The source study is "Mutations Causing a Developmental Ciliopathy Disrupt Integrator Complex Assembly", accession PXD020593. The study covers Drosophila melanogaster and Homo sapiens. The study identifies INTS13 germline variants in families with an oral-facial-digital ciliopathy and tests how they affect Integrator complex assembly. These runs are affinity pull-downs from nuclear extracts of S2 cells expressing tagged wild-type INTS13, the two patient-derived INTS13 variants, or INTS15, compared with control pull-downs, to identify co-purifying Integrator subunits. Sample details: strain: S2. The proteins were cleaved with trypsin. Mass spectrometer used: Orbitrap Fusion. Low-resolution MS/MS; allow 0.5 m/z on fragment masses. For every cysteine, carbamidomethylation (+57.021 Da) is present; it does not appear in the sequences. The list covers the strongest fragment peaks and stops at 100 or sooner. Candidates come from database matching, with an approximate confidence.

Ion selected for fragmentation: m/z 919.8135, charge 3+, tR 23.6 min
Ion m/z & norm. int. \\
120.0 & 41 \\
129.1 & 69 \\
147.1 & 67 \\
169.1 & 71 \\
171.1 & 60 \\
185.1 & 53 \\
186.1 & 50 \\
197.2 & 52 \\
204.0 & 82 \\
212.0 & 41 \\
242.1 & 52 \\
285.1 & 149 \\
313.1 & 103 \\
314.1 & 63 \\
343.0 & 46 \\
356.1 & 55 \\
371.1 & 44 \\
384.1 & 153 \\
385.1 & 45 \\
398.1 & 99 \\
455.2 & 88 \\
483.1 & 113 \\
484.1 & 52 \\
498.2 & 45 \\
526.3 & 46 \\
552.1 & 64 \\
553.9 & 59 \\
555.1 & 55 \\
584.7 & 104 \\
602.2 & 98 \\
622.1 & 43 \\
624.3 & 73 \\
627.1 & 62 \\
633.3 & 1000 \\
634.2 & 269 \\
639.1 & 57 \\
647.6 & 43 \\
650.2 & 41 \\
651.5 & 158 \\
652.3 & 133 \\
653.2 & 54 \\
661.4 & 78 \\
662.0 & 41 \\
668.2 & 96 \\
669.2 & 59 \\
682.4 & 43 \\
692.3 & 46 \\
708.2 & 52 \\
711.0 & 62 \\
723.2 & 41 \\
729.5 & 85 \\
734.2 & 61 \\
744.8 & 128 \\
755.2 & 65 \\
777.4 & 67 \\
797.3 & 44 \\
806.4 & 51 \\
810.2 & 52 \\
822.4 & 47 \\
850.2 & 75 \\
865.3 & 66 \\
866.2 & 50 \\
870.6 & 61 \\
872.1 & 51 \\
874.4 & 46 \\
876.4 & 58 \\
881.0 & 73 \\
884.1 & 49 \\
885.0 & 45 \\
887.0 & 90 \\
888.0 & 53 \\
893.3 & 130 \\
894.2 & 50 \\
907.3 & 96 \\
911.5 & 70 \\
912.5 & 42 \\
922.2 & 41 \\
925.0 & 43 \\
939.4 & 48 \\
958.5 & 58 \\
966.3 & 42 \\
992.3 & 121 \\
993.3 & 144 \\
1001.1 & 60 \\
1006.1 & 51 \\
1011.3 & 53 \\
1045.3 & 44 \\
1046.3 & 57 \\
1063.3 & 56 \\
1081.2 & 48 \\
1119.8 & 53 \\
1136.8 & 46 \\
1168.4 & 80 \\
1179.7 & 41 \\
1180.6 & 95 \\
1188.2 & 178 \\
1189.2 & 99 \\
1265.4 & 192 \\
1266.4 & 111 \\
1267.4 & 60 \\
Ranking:
1. AVNVANVAATVPTGGAVPPASTSTSTSTTK | 90%
Calculated mass: 2756.4192 Da
Cleavages seen: 9 of 29
Protein's organism: Drosophila melanogaster
Precursor neutral mass: 2756.419 Da
Peak assignments: y1 147.1; b3 285.1; b4 384.1; b4+i 385.1; b5 455.2; y12^2 584.7; y13^2 or b14^2 633.3; b7-H2O 650.2; b7 668.2; b9 810.2; y19^2 874.4; b10-H2O 893.3; b10-H2O+i 894.2; b10 911.5; b10+i 912.5; b11-H2O 992.3; b11-NH3 993.3; y12 1168.4; y13 or b14 1265.4